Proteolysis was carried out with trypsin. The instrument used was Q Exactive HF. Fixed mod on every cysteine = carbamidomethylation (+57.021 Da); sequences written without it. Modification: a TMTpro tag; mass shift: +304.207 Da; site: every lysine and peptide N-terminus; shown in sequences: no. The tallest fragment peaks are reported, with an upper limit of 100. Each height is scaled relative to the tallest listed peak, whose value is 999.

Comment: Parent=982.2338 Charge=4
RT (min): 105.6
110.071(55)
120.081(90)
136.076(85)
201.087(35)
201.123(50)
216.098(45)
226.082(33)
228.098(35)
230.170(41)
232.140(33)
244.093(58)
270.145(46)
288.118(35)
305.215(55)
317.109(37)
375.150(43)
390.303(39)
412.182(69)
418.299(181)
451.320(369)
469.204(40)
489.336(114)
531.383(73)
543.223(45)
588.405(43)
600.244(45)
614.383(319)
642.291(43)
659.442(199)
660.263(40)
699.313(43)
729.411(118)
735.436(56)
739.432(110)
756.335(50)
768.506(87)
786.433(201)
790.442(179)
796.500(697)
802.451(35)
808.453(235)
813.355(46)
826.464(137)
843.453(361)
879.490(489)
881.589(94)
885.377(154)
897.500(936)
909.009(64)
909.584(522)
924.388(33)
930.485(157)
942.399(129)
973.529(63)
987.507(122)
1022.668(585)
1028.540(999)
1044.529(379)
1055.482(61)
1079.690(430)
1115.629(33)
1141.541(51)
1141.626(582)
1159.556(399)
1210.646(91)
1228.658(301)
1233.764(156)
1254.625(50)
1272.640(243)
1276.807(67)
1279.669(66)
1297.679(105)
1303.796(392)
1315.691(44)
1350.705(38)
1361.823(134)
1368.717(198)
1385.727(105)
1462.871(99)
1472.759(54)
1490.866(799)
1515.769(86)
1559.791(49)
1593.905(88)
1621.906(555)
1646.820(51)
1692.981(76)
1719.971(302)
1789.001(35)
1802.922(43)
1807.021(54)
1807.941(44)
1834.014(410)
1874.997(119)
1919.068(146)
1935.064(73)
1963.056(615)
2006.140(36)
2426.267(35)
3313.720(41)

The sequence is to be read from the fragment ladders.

A precursor at m/z 982.2338 with charge 4+ means a neutral mass of 3924.906 Da.

Stepping through the y ions from the C-terminus, beginning from water plus a proton (19.018):
y1 451.320: +432.302 = K(+304.21)
y2 614.383: +163.063 = Y
y3 729.411: +115.028 = D
y4 786.433: +57.022 = G
y5 843.453: +57.020 = G
y6 930.485: +87.032 = S
y7 987.507: +57.022 = G
y8 1044.529: +57.022 = G
y9 1159.556: +115.027 = maybe D
y10 1272.640: +113.084 = L/I
y11 1385.727: +113.087 = L/I
y12 1472.759: +87.032 = S
y13 1559.791: +87.032 = S
y14 1646.820: +87.029 = S
Last y ion to whole peptide (MH+): 2279.09 = a gap, not read here

Beginning at a proton (1.007), read the b ions from the N-terminus:
b1 418.299: +417.292 = L/I with the terminal +304.21
b2 489.336: +71.037 = A
b4 739.432: +250.096 = possibly S + Y
b5 826.464: +87.032 = S
b6 897.500: +71.036 = A
b7 1028.540: +131.040 = M
b8 1141.626: +113.086 = L/I
b9 1228.658: +87.032 = S
b10 1315.691: +87.033 = S
b12 1515.769: +200.078 = possibly A + E
b(n) 1802.922: +287.153 = possibly M + R

The complement of y 1646.820 lies 477.18 from b 1802.922: a gap, not read here

Putting the steps together: LA<gap 250.096>SAMLSS<gap 200.078><gap 287.153><gap 477.18>SSSLL<gap 115.027>GGSGGDYK. This is not a full sequence. L = Leu or Ile.

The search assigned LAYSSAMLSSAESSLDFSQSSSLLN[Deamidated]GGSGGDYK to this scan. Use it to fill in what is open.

YS accounts for the 250.096 gap (calc. 250.095).
AE accounts for the 200.078 gap (calc. 200.080).
SSL accounts for the 287.153 gap (calc. 287.148).
DFSQ accounts for the 477.18 gap (calc. 477.186).
N[Deamidated] accounts for the 115.027 gap (calc. 115.027).
The peptide's calculated mass is 3924.907 Da.

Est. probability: 99%
Peak identities:
| m/z | ion |
|---|---|
| 451.320 | y1 +K |
| 614.383 | y2 +Y |
| 729.411 | y3 +D |
| 786.433 | y4 +G |
| 843.453 | y5 +G |
| 930.485 | y6 +S |
| 987.507 | y7 +G |
| 1044.529 | y8 +G |
| 1159.556 | y9 +N[Deamidated] |
| 1272.640 | y10 +L |
| 1385.727 | y11 +L |
| 1472.759 | y12 +S |
| 1559.791 | y13 +S |
| 1646.820 | y14 +S |
| 418.299 | b1 +L |
| 489.336 | b2 +A |
| 739.432 | b4 +YS |
| 826.464 | b5 +S |
| 897.500 | b6 +A |
| 1028.540 | b7 +M |
| 1141.626 | b8 +L |
| 1228.658 | b9 +S |
| 1315.691 | b10 +S |
| 1515.769 | b12 +AE |
| 1802.922 | b15 +SSL |
| 1141.541 | y9-H2O |
| 1254.625 | y10-H2O |
| 808.453 | b5-H2O |
| 879.490 | b6-H2O |
| 1210.646 | b9-H2O |
| 1297.679 | b10-H2O |
| 1368.717 | b11-H2O |
| 390.303 | a1 |
| 201.087 | AE internal |
| 201.123 | LS internal |
| 216.098 | SQ internal |
| 288.118 | SAE internal |
| 317.109 | N[Deamidated]GGS internal |
| 375.150 | SSAE internal |
| 120.081 | immonium F |
| 136.076 | immonium Y |
| 305.215 | cleaved tag |